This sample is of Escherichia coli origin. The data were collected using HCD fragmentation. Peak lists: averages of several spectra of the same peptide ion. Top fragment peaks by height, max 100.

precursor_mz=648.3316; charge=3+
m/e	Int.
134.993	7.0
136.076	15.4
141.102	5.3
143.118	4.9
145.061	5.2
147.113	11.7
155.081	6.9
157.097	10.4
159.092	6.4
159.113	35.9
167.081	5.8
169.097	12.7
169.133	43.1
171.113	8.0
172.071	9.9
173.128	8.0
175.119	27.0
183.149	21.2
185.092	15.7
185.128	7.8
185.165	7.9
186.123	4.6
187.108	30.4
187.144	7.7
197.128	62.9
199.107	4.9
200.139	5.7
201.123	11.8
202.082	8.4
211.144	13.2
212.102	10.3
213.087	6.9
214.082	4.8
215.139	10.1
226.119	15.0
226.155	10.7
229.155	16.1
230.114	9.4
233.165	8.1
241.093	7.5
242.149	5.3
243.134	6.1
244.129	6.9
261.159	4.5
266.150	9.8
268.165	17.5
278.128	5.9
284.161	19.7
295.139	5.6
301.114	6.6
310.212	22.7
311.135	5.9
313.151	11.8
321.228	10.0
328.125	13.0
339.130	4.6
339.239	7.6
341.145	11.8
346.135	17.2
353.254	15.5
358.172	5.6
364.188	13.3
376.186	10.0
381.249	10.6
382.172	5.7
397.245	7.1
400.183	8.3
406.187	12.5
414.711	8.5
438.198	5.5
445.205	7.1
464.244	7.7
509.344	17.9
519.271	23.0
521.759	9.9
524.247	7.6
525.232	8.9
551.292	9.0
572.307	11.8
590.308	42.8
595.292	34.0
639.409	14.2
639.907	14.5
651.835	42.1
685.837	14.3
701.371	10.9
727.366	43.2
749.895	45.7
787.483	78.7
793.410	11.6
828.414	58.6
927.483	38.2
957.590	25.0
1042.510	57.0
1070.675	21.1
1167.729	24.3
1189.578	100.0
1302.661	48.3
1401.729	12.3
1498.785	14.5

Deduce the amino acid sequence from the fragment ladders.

From precursor m/z 648.3316 and charge 3+, the neutral mass comes to 1941.973 Da.

From a start of water plus a proton (19.018), the y ions read from the C-terminal end:
y1 175.119: +156.101 = R
y2 278.128: +103.009 = C
y3 406.187: +128.059 = Q
y4 519.271: +113.084 = L/I
y5 590.308: +71.037 = A
y6 727.366: +137.058 = H
y7 828.414: +101.048 = T
y8 927.483: +99.069 = V
y9 1042.510: +115.027 = D
y10 1189.578: +147.068 = F
y11 1302.661: +113.083 = L/I
y12 1401.729: +99.068 = V
y13 1498.785: +97.056 = P
Step from the last y ion to MH+: 444.20 = an unread stretch

b series read N-terminus first; origin at a proton (1.007):
b2 187.108: +186.101 = a gap that fits S + V (order open)
b3 244.129: +57.021 = G
b4 358.172: +114.043 = N
b5 445.205: +87.033 = S

So far the sequence reads (186.101 Da)GNSPVLFDVTHALQCR, with masses in place of the unread parts. Each L may be isoleucine.

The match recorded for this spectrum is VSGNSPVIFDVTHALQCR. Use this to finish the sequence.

186.101 = VS (calculated 186.100)
Whole peptide: calculated 1941.973 Da, measured 1941.973.

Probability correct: 0.99
Labelled peaks:
1189.578 → y10
197.128 → int PV
828.414 → y7
1042.510 → y9
1302.661 → y11
749.895 → y13(2+)
727.366 → y6
169.133 → int PV-CO
590.308 → y5
651.835 → y11(2+)
927.483 → y8
159.113 → a2
595.292 → y10(2+)
187.108 → b2
175.119 → y1
519.271 → y4
310.212 → int PVI
284.161 → int SPV
346.135 → int SGNS
185.092 → int SP
226.119 → b3-H2O
1498.785 → y13
364.188 → y6(2+)
169.097 → b2-H2O
406.187 → y3
1401.729 → y12
201.123 → int VT
341.145 → b4-NH3
572.307 → int PVIFD
793.410 → y14(2+)
701.371 → y12(2+)
157.097 → int SP-CO
376.186 → int IFD
521.759 → y9(2+)
172.071 → int GN
266.150 → int SPV-H2O
525.232 → b6-NH3
414.711 → y7(2+)
202.082 → int NS
233.165 → int IF-CO
173.128 → int VT-CO
185.128 → int AL
464.244 → y8(2+)
524.247 → b6-H2O
397.245 → int SPVI
445.205 → b5
244.129 → b3
278.128 → y2
167.081 → int SP-H2O
358.172 → b4
242.149 → int LQ
145.061 → int SG
261.159 → int IF